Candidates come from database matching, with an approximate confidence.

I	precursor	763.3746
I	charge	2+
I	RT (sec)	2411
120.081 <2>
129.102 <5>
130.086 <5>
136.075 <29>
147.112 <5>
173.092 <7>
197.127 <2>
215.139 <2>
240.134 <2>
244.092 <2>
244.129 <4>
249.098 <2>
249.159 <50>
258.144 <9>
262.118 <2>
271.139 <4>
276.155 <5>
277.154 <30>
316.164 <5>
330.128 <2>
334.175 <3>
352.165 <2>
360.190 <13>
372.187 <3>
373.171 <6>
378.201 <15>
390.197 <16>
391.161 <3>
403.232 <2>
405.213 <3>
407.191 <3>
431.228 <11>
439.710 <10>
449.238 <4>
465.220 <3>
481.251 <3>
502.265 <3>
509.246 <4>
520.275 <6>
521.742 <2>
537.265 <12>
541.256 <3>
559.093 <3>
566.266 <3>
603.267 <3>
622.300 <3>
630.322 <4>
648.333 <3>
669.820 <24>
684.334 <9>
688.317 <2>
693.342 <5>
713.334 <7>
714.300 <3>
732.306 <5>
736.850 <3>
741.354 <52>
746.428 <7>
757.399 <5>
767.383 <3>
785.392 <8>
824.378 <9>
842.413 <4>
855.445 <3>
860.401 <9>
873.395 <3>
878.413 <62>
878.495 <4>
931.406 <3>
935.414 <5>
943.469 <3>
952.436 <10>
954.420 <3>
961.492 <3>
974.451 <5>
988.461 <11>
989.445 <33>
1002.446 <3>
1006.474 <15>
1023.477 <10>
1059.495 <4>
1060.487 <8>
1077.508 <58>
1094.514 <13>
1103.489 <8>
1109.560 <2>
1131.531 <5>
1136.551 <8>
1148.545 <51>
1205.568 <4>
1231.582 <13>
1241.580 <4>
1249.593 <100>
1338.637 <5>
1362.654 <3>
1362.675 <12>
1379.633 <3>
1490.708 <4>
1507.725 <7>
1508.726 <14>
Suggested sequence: YLTAAQHGFFNEK
Confidence in the match: 0.99
Could also be: none
PTMs: none
Elemental formula: C71H100N18O20
Calculated monoisotopic mass: 1524.7361 Da
Precursor error: -1.0 ppm
Explained intensity: 76%
Cleavages seen: 12 of 12
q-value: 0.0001
From protein: Glutathione peroxidase homolog BsaA (bsaA, P64290)
Residues: 109-121
Taxon: Staphylococcus aureus
Residues the ladder does not order: none
Explained peaks:
  120.081 imm. F
  129.102 y(1)-H2O+
  130.086 y(1)-NH3+
  136.075 imm. Y
  147.112 y(1)+
  173.092 TA internal
  197.127 LT-H2O internal
  215.139 LT internal
  244.092 NE internal
  244.129 TAA internal
  249.159 a(2)+
  258.144 y(2)-H2O+
  262.118 FN internal
  271.139 AAQ internal
  276.155 y(2)+
  277.154 b(2)+
  352.165 GFF internal
  360.190 b(3)-H2O+
  372.187 y(3)-H2O+
  373.171 y(3)-NH3+
  378.201 b(3)+
  390.197 y(3)+
  391.161 FNE internal
  431.228 b(4)-H2O+
  439.710 y(7)++
  449.238 b(4)+
  502.265 b(5)-H2O+
  520.275 b(5)+
  537.265 y(4)+
  566.266 y(10)-NH3++
  630.322 b(6)-H2O+
  648.333 b(6)+
  684.334 y(5)+
  741.354 y(6)+
  757.399 a(7)+
  767.383 b(7)-H2O+
  785.392 b(7)+
  842.413 b(8)+
  860.401 y(7)-H2O+
  878.413 y(7)+
  988.461 y(8)-H2O+
  989.445 y(8)-NH3+
  1006.474 y(8)+
  1059.495 y(9)-H2O+
  1060.487 y(9)-NH3+
  1077.508 y(9)+
  1136.551 b(10)+
  1148.545 y(10)+
  1231.582 y(11)-H2O+
  1249.593 y(11)+
  1362.675 y(12)+
  1379.633 b(12)+

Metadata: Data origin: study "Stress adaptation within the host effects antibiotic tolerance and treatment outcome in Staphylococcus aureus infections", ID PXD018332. The biological material was derived from Staphylococcus aureus. Experimental condition: extract: insoluble protein fraction, trypsin digest. Peptides were produced with trypsin as the protease. MS used: Q Exactive.